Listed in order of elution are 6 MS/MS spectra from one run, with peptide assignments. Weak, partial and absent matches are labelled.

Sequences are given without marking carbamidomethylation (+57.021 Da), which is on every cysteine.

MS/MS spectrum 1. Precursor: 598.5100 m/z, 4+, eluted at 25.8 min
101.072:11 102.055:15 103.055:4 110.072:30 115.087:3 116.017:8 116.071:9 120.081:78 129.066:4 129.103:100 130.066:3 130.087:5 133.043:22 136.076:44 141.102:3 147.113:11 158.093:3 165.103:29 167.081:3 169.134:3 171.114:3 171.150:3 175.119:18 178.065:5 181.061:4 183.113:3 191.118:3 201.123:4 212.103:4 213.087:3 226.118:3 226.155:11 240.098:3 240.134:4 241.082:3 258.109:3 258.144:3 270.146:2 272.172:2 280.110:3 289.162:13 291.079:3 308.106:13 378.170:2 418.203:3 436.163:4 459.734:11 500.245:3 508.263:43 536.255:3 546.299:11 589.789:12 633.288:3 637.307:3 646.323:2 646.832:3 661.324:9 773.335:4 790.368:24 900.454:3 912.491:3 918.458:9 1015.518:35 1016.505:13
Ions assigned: y1+ +R (175.119); y2+ +N (289.162); y3+ +E (418.203); y4+ +K (546.299); y5+ +D (661.324); y6+ +E (790.368); y7+ +K (918.458); y7++ (459.734); y8+ +P (1015.518); y8++ (508.263); y9++ +Y (589.789); b2+ +FC (308.106); b3+ +Q (436.163); y1-NH3+ (158.093); y6-NH3+ (773.335); y7-H2O+ (900.454); a2+ (280.110); int PK (226.155); int QE-H2O (240.098); int KE-H2O (240.134); int QE (258.109); int KE (258.144); Q immonium (101.072); E immonium (102.055); F immonium (120.081); C(cam) immonium (133.043); Y immonium (136.076)
Plausible peptides: {"FCQECNNM(ox)LYPKEDKENR": "99%"}
PTMs: oxidation on M8
Formula: C98H151N29O35S3
Explained intensity: 58%
Measured neutral mass: 2390.011 Da

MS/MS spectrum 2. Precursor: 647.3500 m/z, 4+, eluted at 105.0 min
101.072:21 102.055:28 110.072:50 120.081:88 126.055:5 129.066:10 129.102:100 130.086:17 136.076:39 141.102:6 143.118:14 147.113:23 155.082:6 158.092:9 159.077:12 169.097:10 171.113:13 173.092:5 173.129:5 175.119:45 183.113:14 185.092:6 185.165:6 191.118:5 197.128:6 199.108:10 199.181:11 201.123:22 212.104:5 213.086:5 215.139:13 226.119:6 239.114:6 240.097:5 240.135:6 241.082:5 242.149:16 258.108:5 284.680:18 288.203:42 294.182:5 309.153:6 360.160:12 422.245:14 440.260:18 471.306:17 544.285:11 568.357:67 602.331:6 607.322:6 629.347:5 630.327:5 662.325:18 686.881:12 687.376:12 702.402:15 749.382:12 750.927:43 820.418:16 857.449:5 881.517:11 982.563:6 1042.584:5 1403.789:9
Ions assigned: y1+ +K (147.113); y4+ +PAR (471.306); y5+ +P (568.357); y5++ (284.680); y8+ +EAL (881.517); y9+ +T (982.563); y14+ (1403.789); y14++ (702.402); y15++ +P (750.927); y1-H2O+ (129.102); y1-NH3+ (130.086); y17-NH3++ (857.449); a1+ (102.055); a2+ (201.123); int PGG (212.104); int PPGG (309.153); Q immonium (101.072)
Plausible peptides: {"EVKQLQ(deam)EETPPGGPLTEALPPARK": "45%", "EVKQ(deam)LQEETPPGGPLTEALPPARK": "35%", "EVKQLQEETPPGGPLTEALPPARK at M+1": "5%"}
Measured neutral mass: 2585.371 Da

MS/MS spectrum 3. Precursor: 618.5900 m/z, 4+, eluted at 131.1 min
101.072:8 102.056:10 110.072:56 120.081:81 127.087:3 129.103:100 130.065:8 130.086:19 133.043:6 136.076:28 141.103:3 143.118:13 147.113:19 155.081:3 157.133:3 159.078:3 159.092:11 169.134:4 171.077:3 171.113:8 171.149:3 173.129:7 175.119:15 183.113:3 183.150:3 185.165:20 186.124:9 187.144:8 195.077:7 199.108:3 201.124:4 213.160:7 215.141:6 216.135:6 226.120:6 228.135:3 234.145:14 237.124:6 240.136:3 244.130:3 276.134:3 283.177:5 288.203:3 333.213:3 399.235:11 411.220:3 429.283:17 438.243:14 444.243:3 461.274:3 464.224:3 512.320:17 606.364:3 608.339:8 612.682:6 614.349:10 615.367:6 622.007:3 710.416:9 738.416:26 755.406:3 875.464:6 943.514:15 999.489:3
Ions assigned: y1+ +K (147.113); y2+ +S (234.145); y3+ +V (333.213); y4+ +Q (461.274); y5+ +F (608.339); y6+ +F (755.406); b3+ +RLE (399.235); b4+ +L (512.320); b6+ +PE (738.416); b7+ +H (875.464); b7++ (438.243); b10++ +LKI (615.367); y1-H2O+ (129.103); y1-NH3+ (130.086); y2-H2O+ (216.135); y4-NH3+ (444.243); b2-NH3++ (127.087); b10-H2O++ (606.364); a6+ (710.416); int QV (228.135); int FQ (276.134); Q immonium (101.072); E immonium (102.056); H immonium (110.072); F immonium (120.081)
Plausible peptides: {"RLELPEHLKIKEDNFFQVSK at M+1": "50%", "RLELPEHLKIKEDN(deam)FFQVSK": "40%"}
Measured neutral mass: 2470.331 Da (M+1 peak)

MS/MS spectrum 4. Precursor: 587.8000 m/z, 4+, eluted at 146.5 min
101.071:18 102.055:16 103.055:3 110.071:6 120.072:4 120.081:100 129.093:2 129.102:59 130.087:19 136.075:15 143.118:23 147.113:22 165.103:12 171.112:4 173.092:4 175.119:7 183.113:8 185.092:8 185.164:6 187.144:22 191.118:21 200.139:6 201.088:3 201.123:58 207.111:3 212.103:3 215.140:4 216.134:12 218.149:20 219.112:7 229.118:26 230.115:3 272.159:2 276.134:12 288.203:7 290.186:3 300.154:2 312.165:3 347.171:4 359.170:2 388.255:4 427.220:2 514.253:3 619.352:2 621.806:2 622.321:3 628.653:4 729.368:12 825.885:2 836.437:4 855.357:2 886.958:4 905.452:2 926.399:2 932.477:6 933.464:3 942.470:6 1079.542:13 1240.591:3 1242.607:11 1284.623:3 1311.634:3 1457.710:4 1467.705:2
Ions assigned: y1+ +K (147.113); y2+ +A (218.149); y4+ +AV (388.255); y9+ (932.477); y10+ +F (1079.542); y11+ +Y (1242.607); y11++ (621.806); y13++ +SK (729.368); y15++ +TI (836.437); y16++ +T (886.958); b2+ +VE (229.118); b3+ +A (300.154); y1-H2O+ (129.102); y1-NH3+ (130.087); y2-H2O+ (200.139); y17-H2O++ (942.470); a2+ (201.123); a3+ (272.159); int AV-CO (143.118); int AV (171.112); int EA-CO (173.092); int TI-CO (187.144); int AF-CO (191.118); int EA (201.088); int TI (215.140); int SK (216.134); int AF (219.112); E immonium (102.055); F immonium (120.081); Y immonium (136.075)
Plausible peptides: {"VEAFQ(deam)TTISKYFSERGDAVAK": "85%", "VEAFQTTISKYFSERGDAVAK at M+1": "10%"}
PTMs: deamidation on Q5
Formula: C105H162N26O35
Explained intensity: 76%
Measured neutral mass: 2347.171 Da

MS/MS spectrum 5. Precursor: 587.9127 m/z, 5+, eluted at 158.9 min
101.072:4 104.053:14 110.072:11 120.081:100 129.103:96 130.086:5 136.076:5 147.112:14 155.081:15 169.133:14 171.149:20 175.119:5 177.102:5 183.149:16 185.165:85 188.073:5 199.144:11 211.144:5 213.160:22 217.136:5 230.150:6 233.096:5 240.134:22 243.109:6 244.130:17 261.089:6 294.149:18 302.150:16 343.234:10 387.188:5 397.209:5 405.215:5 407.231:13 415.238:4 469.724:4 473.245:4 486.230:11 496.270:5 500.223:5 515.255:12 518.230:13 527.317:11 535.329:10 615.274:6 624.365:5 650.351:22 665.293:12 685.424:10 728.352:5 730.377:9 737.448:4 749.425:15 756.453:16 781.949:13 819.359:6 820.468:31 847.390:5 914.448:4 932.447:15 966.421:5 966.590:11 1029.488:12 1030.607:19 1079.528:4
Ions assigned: y1+ +K (147.112); y2+ +M(ox) (294.149); y3+ +I (407.231); y4+ +K (535.329); y5+ +D (650.351); y6+ +V (749.425); y7+ +A (820.468); y9+ +PL (1030.607); b2+ +VL (213.160); b4+ +ME (473.245); b6+ +KE (730.377); y1-H2O+ (129.103); y1-NH3+ (130.086); y2-CH4SO+ (230.150); y3-CH4SO+ (343.234); y6-CH4SO+ (685.424); a2+ (185.165); int PG (155.081); int PL-CO (183.149); int PL (211.144); int ME-CO (233.096); int NQ (243.109); int KD (244.130); int ME (261.089); int FPG (302.150); int EKE (387.188); int DPLA (397.209); int KEF (405.215); int PGFL (415.238); int NQKD (486.230); int MEKE (518.230); Q immonium (101.072); M immonium (104.053); F immonium (120.081)
Plausible peptides: {"VLMEKEFPGFLENQKDPLAVDKIM(ox)K": "90%"}
PTMs: oxidation on M24
Formula: C133H215N31O39S2
Explained intensity: 71%
Measured neutral mass: 2934.527 Da

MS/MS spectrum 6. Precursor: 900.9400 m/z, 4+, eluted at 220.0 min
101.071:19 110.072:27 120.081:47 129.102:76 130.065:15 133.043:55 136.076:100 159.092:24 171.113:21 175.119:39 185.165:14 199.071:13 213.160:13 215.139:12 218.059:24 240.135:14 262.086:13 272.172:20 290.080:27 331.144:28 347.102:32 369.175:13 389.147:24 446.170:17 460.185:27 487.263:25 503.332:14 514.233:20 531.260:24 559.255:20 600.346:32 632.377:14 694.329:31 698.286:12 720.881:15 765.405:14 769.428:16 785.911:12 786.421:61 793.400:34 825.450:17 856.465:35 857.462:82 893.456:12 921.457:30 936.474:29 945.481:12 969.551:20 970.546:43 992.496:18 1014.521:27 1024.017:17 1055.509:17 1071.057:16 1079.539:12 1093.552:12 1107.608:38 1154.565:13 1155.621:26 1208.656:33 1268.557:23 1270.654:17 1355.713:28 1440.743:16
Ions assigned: y1+ +R (175.119); y4+ +LSK (503.332); y5+ +E (632.377); y6+ +H (769.428); y7+ +S (856.465); y8+ +L (969.551); y9+ +W (1155.621); y10+ +D (1270.654); y12+ +GL (1440.743); y12++ (720.881); y18++ (1024.017); b4+ (531.260); b5+ +Y (694.329); b6+ +V (793.400); b7+ +Q (921.457); b8+ +A (992.496); b9+ +T (1093.552); y16-NH3++ (936.474); y19-NH3++ (1079.539); b4-NH3+ (514.233); a6+ (765.405); Q immonium (101.071); H immonium (110.072); C(cam) immonium (133.043); Y immonium (136.076); W immonium (159.092); y7+ 13C (857.462); y8+ 13C (970.546)
Plausible peptides: {"SRTWYVQATCATQGTGLYDGLDWLSHELSKR at M+1": "90%"}
PTMs: only the fixed ones
Formula: C158H239N45O50S
Explained intensity: 49%
Measured neutral mass: 3599.731 Da (M+1 peak)

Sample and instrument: The sample was sourced from Homo sapiens. The sample: material: peripheral blood mononuclear cells; treatment: inflammatory stimulation; extract: cytoplasmic protein fraction; method: Q Exactive, shotgun LC-MS/MS. Protein digestion was performed with trypsin. Peptides were fragmented with HCD.